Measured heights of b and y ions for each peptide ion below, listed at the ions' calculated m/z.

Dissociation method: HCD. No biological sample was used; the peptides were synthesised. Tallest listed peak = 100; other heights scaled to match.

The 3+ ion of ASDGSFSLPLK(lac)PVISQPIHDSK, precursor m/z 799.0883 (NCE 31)
1220.663 / 100 = y11 | 815.962 / 45 = y14 2+ | 911.458 / 43 = y8 | 696.367 / 41 = y6
159.076 / 30 = b2 | 486.231 / 25 = y4 | 1024.542 / 17 = y9 | 710.893 / 16 = y12 2+
147.113 / 15 = y1 | 349.172 / 13 = y3 | 274.103 / 13 = b3 | 331.125 / 12 = b4
610.835 / 12 = y11 2+ | 872.504 / 12 = y15 2+ | 234.145 / 11 = y2 | 1630.916 / 9 = y14
975.478 / 8 = b10 | 418.157 / 7 = b5 | 300.161 / 6 = y5 2+ | 456.233 / 5 = y8 2+
1420.779 / 5 = y12 | 565.225 / 5 = b6 | 765.341 / 4 = b8 | 1123.611 / 4 = y10
824.426 / 3 = y7 | 916.020 / 3 = y16 2+ | 989.554 / 3 = y17 2+ | 1061.581 / 3 = y19 2+
786.419 / 2 = b15 2+ | 652.257 / 2 = b7 | 348.687 / 2 = y6 2+ | 1533.864 / 2 = y13
862.394 / 2 = b9 | 1119.094 / 2 = y20 2+ | 1175.594 / 1 = b11 | 512.775 / 1 = y9 2+

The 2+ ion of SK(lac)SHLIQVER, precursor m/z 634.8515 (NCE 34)
981.548 / 100 = y8 | 644.373 / 80 = y5 | 757.457 / 78 = y6 | 175.119 / 45 = y1
894.516 / 44 = y7 | 304.162 / 43 = y2 | 531.289 / 37 = y4 | 447.761 / 36 = y7 2+
625.330 / 34 = b5 | 288.155 / 33 = b2 | 491.277 / 26 = y8 2+ | 512.246 / 22 = b4
591.336 / 16 = y9 2+ | 738.414 / 11 = b6 | 403.230 / 11 = y3 | 866.473 / 9 = b7
965.541 / 6 = b8 | 1094.584 / 4 = b9 | 433.740 / 2 = b7 2+

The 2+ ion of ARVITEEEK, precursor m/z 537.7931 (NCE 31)
799.431 / 100 = b7 | 147.113 / 74 = y1 | 276.155 / 59 = y2 | 670.388 / 48 = b6
928.473 / 47 = b8 | 847.441 / 13 = y7 | 405.198 / 11 = y3 | 327.214 / 9 = b3
440.298 / 8 = b4 | 635.288 / 7 = y5 | 541.346 / 7 = b5 | 400.219 / 6 = b7 2+
228.146 / 6 = b2 | 534.241 / 3 = y4 | 502.275 / 3 = y8 2+ | 424.224 / 2 = y7 2+
464.740 / 2 = b8 2+ | 748.372 / 1 = y6

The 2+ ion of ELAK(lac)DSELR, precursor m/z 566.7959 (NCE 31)
619.305 / 100 = y5 | 890.458 / 58 = y7 | 175.119 / 47 = y1 | 504.278 / 34 = y4
819.421 / 33 = y6 | 288.203 / 24 = y2 | 410.214 / 21 = y6 2+ | 243.134 / 18 = b2
445.733 / 14 = y7 2+ | 417.246 / 6 = y3 | 514.287 / 4 = b4 | 314.171 / 4 = b3
502.275 / 2 = y8 2+ | 1003.542 / 1 = y8 | 716.346 / 1 = b6 | 423.198 / 1 = b7 2+

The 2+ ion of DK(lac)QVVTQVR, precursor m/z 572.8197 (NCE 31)
829.489 / 100 = y7 | 602.362 / 93 = y5 | 316.150 / 78 = b2 | 175.119 / 77 = y1
701.430 / 70 = y6 | 444.209 / 44 = b3 | 503.294 / 43 = y4 | 402.246 / 11 = y3
543.277 / 9 = b4 | 515.306 / 8 = y8 2+ | 274.187 / 8 = y2 | 743.393 / 5 = b6
970.520 / 3 = b8 | 642.346 / 2 = b5 | 351.219 / 1 = y6 2+ | 871.452 / 1 = b7
301.685 / 1 = y5 2+ | 485.764 / 1 = b8 2+

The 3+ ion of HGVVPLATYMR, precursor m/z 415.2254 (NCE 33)
393.224 / 100 = b4 | 641.308 / 31 = y5 | 294.156 / 30 = b3 | 570.270 / 23 = y4
469.223 / 14 = y3 | 175.119 / 14 = y1 | 195.088 / 13 = b2 | 603.361 / 10 = b6
306.159 / 9 = y2 | 754.392 / 5 = y6 | 245.642 / 4 = b5 2+ | 490.277 / 3 = b5
674.398 / 2 = b7 | 235.115 / 1 = y3 2+ | 851.444 / 1 = y7 | 285.639 / 1 = y4 2+
197.116 / 1 = b4 2+ | 321.157 / 1 = y5 2+

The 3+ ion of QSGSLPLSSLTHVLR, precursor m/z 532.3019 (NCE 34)
912.526 / 100 = y8 | 561.835 / 48 = y10 2+ | 625.378 / 46 = y5 | 175.119 / 31 = y1
456.767 / 29 = y8 2+ | 825.494 / 29 = y7 | 524.330 / 28 = y4 | 1122.663 / 27 = y10
1025.610 / 23 = y9 | 262.669 / 14 = y4 2+ | 387.271 / 14 = y3 | 513.309 / 12 = y9 2+
738.462 / 11 = y6 | 288.203 / 11 = y2 | 313.193 / 8 = y5 2+ | 473.235 / 7 = b5
618.377 / 6 = y11 2+ | 216.098 / 6 = b2 | 413.251 / 3 = y7 2+ | 733.920 / 2 = y14 2+

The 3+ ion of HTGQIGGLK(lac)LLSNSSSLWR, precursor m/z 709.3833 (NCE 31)
936.453 / 100 = y8 | 175.119 / 88 = y1 | 1049.537 / 68 = y9 | 764.405 / 56 = b8
361.198 / 52 = y2 | 482.764 / 50 = b9 2+ | 561.314 / 37 = y4 | 1162.621 / 35 = y10
883.476 / 33 = b17 2+ | 651.321 / 32 = b7 | 648.346 / 27 = y5 | 735.378 / 22 = y6
1077.605 / 21 = b10 | 1362.738 / 20 = y11 | 537.278 / 18 = b5 | 239.114 / 17 = b2
964.521 / 16 = b9 | 738.414 / 14 = y12 2+ | 368.193 / 12 = y6 2+ | 297.653 / 10 = b6 2+
826.934 / 9 = b16 2+ | 1190.689 / 7 = b11 | 976.515 / 7 = b18 2+ | 269.143 / 4 = b5 2+

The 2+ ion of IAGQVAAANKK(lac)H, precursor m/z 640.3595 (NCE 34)
811.442 / 100 = y7 | 910.510 / 51 = y8 | 740.405 / 42 = y6 | 185.128 / 32 = b2
370.208 / 31 = b4 | 156.077 / 30 = y1 | 669.368 / 25 = y5 | 356.193 / 25 = y2
548.299 / 23 = y10 2+ | 1095.591 / 22 = y10 | 598.331 / 16 = y4 | 583.817 / 13 = y11 2+
469.277 / 12 = b5 | 484.288 / 9 = y3 | 455.759 / 9 = y8 2+ | 1166.628 / 8 = y11
406.225 / 7 = y7 2+ | 242.150 / 6 = b3 | 519.788 / 5 = y9 2+ | 370.706 / 4 = y6 2+